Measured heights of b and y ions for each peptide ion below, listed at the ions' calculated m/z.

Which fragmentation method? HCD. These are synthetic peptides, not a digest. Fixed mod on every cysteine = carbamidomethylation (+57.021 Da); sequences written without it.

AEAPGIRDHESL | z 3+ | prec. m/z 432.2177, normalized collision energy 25
```text
- 110.071, 1 = immonium H
- 132.102, 11 = y1
- 201.087, 36 = b2
- 219.134, 5 = y2
- 272.124, 3 = b3
- 348.177, 2 = y3
- 463.738, 3 = y8²⁺
- 512.265, 53 = y9²⁺
- 539.282, 7 = b6
- 547.783, 100 = y10²⁺
- 612.304, 22 = y11²⁺
- 926.469, 3 = y8
- 1023.522, 3 = y9
```

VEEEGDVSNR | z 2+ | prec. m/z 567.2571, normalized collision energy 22
```text
- 175.119, 2 = y1
- 229.118, 95 = b2
- 289.162, 5 = y2
- 324.159, 1 = y6²⁺
- 358.161, 24 = b3
- 376.194, 33 = y3
- 388.680, 1 = y7²⁺
- 453.202, 25 = y8²⁺
- 475.262, 15 = y4
- 487.203, 19 = b4
- 517.723, 17 = y9²⁺
- 544.225, 3 = b5
- 590.289, 9 = y5
- 647.311, 48 = y6
- 659.252, 7 = b6
- 758.320, 9 = b7
- 776.353, 37 = y7
- 845.352, 1 = b8
- 905.396, 100 = y8
- 959.395, 1 = b9
- 1034.438, 10 = y9
```

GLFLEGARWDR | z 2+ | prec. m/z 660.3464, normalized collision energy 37
```text
- 171.113, 17 = b2
- 175.119, 100 = y1
- 290.146, 6 = y2
- 318.181, 52 = b3
- 352.185, 1 = y5²⁺
- 380.696, 42 = y6²⁺
- 431.265, 4 = b4
- 445.217, 5 = y7²⁺
- 476.225, 13 = y3
- 501.759, 12 = y8²⁺
- 560.308, 1 = b5
- 573.291, 1 = b10²⁺
- 575.294, 20 = y9²⁺
- 631.836, 4 = y10²⁺
- 632.326, 3 = y4
- 760.385, 4 = y6
- 844.468, 8 = b8
- 889.427, 6 = y7
- 1002.512, 5 = y8
- 1030.547, 1 = b9
- 1145.574, 38 = b10
```

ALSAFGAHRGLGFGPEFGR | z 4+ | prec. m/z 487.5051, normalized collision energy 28
```text
- 175.119, 4 = y1
- 185.128, 32 = b2
- 190.108, 1 = y3²⁺
- 232.140, 11 = y2
- 272.160, 4 = b3
- 303.156, 40 = y5²⁺
- 331.666, 10 = y6²⁺
- 343.198, 1 = b4
- 379.209, 47 = y3
- 380.209, 9 = b12³⁺
- 405.201, 2 = y7²⁺
- 443.899, 1 = y12³⁺
- 456.246, 1 = b9²⁺
- 467.578, 2 = y13³⁺
- 480.590, 3 = b15³⁺
- 484.757, 1 = b10²⁺
- 486.585, 12 = y14³⁺
- 508.251, 34 = y4
- 535.608, 70 = y15³⁺
- 541.299, 3 = b11²⁺
- 559.287, 20 = y16³⁺
- 569.809, 7 = b12²⁺
- 588.297, 80 = y17³⁺
- 596.815, 8 = y11²⁺
- 605.304, 23 = y5
- 625.992, 5 = y18³⁺
- 643.344, 4 = b13²⁺
- 662.326, 20 = y6
- 665.344, 28 = y12²⁺
- 671.854, 32 = b14²⁺
- 700.863, 18 = y13²⁺
- 720.381, 8 = b15²⁺
- 729.373, 100 = y14²⁺
- 784.902, 4 = b16²⁺
- 802.908, 67 = y15²⁺
- 809.394, 3 = y7
- 838.426, 8 = y16²⁺
- 866.416, 8 = y8
- 881.942, 4 = y17²⁺
- 1036.521, 3 = y10
```

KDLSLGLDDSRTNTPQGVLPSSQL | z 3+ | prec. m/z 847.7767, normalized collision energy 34
```text
- 132.102, 12 = y1
- 244.129, 22 = b2
- 260.160, 21 = y2
- 347.193, 15 = y3
- 357.213, 24 = b3
- 434.225, 5 = y4
- 444.245, 10 = b4
- 531.277, 100 = y5
- 557.329, 15 = b5
- 600.815, 2 = b11²⁺
- 614.351, 6 = b6
- 644.361, 28 = y6
- 708.360, 7 = b13²⁺
- 727.435, 7 = b7
- 758.884, 18 = b14²⁺
- 807.410, 5 = b15²⁺
- 871.439, 12 = b16²⁺
- 899.950, 53 = b17²⁺
- 949.484, 67 = b18²⁺
- 957.489, 10 = b9
- 1006.026, 39 = b19²⁺
- 1054.553, 5 = b20²⁺
- 1141.585, 6 = b22²⁺
```

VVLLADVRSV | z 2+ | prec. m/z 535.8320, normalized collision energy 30
```text
- 118.086, 1 = y1
- 199.144, 88 = b2
- 205.118, 2 = y2
- 312.228, 45 = b3
- 361.219, 5 = y3
- 380.222, 2 = y7²⁺
- 425.312, 4 = b4
- 436.764, 6 = y8²⁺
- 460.288, 52 = y4
- 486.298, 1 = y9²⁺
- 496.349, 1 = b5
- 575.315, 28 = y5
- 611.376, 1 = b6
- 646.352, 97 = y6
- 759.436, 71 = y7
- 866.546, 1 = b8
- 872.520, 100 = y8
- 971.588, 6 = y9
```

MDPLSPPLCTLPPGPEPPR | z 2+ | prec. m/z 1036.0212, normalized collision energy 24
```text
- 175.119, 1 = y1
- 344.127, 2 = b3
- 369.224, 5 = y3
- 457.212, 3 = b4
- 544.244, 19 = b5
- 595.320, 1 = y5
- 641.296, 2 = b6
- 652.341, 1 = y6
- 749.394, 2 = y7
- 764.403, 100 = y14²⁺
- 807.919, 7 = y15²⁺
- 846.447, 28 = y8
- 851.433, 1 = b8
- 912.987, 18 = y17²⁺
- 959.531, 2 = y9
- 970.501, 1 = y18²⁺
- 1011.464, 1 = b9
- 1060.579, 2 = y10
- 1112.511, 1 = b10
- 1220.609, 2 = y11
- 1225.596, 5 = b11
- 1333.693, 1 = y12
- 1430.746, 4 = y13
- 1527.799, 23 = y14
- 1614.831, 4 = y15
- 1824.968, 1 = y17
```

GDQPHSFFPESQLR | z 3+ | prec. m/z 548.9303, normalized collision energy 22
```text
- 173.056, 4 = b2
- 175.119, 1 = y1
- 252.150, 2 = y4²⁺
- 288.203, 2 = y2
- 301.114, 3 = b3
- 365.198, 100 = y6²⁺
- 385.167, 2 = b7²⁺
- 416.262, 3 = y3
- 438.732, 8 = y7²⁺
- 458.701, 17 = b8²⁺
- 503.294, 21 = y4
- 507.227, 8 = b9²⁺
- 535.226, 1 = b5
- 571.749, 5 = b10²⁺
- 615.265, 1 = b11²⁺
- 622.258, 1 = b6
- 624.312, 2 = y10²⁺
- 632.336, 16 = y5
- 672.838, 15 = y11²⁺
- 729.389, 65 = y6
- 735.836, 1 = b13²⁺
- 736.868, 4 = y12²⁺
- 769.326, 9 = b7
- 876.457, 2 = y7
- 916.395, 41 = b8
- 1110.558, 1 = y9
- 1142.490, 1 = b10
```

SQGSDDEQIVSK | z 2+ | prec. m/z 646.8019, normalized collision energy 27
```text
- 147.113, 9 = y1
- 216.098, 94 = b2
- 234.145, 42 = y2
- 273.119, 13 = b3
- 333.213, 24 = y3
- 360.151, 3 = b4
- 446.297, 11 = y4
- 475.178, 3 = b5
- 574.356, 7 = y5
- 603.286, 11 = y11²⁺
- 703.398, 6 = y6
- 818.425, 11 = y7
- 933.452, 16 = y8
- 960.391, 5 = b9
- 1020.484, 13 = y9
- 1077.506, 100 = y10
```

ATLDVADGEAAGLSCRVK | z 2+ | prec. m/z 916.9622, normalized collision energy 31
```text
- 147.113, 18 = y1
- 173.092, 49 = b2
- 401.203, 77 = b4
- 402.282, 4 = y3
- 500.271, 26 = b5
- 562.313, 6 = y4
- 571.309, 6 = b6
- 574.298, 17 = y11²⁺
- 631.812, 11 = y12²⁺
- 649.345, 31 = y5
- 667.330, 24 = y13²⁺
- 686.336, 13 = b7
- 716.864, 36 = y14²⁺
- 762.429, 13 = y6
- 774.378, 31 = y15²⁺
- 819.451, 48 = y7
- 830.920, 27 = y16²⁺
- 872.400, 45 = b9
- 890.488, 42 = y8
- 961.525, 58 = y9
- 1090.567, 17 = y10
- 1147.589, 85 = y11
- 1262.616, 72 = y12
- 1333.653, 100 = y13
- 1432.721, 15 = y14
- 1547.748, 12 = y15
```

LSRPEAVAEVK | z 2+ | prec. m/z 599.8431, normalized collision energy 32
```text
- 147.113, 41 = y1
- 201.123, 11 = b2
- 246.181, 52 = y2
- 357.224, 10 = b3
- 375.224, 3 = y3
- 377.216, 8 = b7²⁺
- 412.735, 10 = b8²⁺
- 446.261, 6 = y4
- 477.256, 8 = b9²⁺
- 583.320, 5 = b5
- 654.357, 3 = b6
- 753.425, 17 = b7
- 824.462, 23 = b8
- 842.462, 8 = y8
- 953.505, 100 = b9
- 1052.573, 27 = b10
```

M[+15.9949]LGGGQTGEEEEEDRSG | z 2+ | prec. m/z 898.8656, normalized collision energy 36
```text
- 163.071, 2 = y2
- 261.127, 65 = b2
- 318.148, 24 = b3
- 319.172, 76 = y3
- 375.170, 5 = b4
- 432.191, 5 = b5
- 434.199, 41 = y4
- 560.250, 3 = b6
- 563.242, 36 = y5
- 661.297, 1 = b7
- 692.285, 44 = y6
- 821.327, 47 = y7
- 950.370, 49 = y8
- 1079.412, 21 = y9
- 1136.434, 100 = y10
- 1237.481, 84 = y11
- 1365.540, 9 = y12
- 1422.562, 18 = y13
- 1479.583, 31 = y14
- 1536.604, 62 = y15
- 1649.688, 4 = y16
```